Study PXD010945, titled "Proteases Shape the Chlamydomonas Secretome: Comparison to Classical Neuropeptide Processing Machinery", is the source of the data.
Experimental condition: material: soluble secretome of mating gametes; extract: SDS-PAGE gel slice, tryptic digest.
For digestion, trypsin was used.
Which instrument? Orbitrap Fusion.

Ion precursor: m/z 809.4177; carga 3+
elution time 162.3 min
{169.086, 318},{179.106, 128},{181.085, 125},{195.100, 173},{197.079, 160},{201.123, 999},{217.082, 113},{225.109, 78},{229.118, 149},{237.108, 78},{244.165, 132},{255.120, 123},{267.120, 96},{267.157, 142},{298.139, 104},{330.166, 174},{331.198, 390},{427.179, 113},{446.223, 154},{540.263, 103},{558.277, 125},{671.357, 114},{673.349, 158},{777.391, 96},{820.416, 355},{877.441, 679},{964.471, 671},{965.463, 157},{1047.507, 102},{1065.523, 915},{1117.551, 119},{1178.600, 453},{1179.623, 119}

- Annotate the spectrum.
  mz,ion
201.123,a(2)
1065.523,y(10)
877.441,y(8)
964.471,y(9)
1178.600,y(11)
331.198,y(3)
820.416,y(7)
330.166,int(LSE)
673.349,y(6)
446.223,y(4)
229.118,b(2)
244.165,y(2)
558.277,b(5)
1117.551,b(10)-H2O
671.357,b(6)
427.179,b(4)-H2O
217.082,int(SE)
298.139,b(3)-H2O
540.263,b(5)-H2O
1047.507,y(10)-H2O

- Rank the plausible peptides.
  DLSELLYETALITSGFQVDSPK
How sure: almost certain, 99%
Also possible: n/a

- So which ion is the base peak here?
  The identity of the m/z 201.123 peak is a(2): the first 2 residues (DL), charge 1+, minus CO.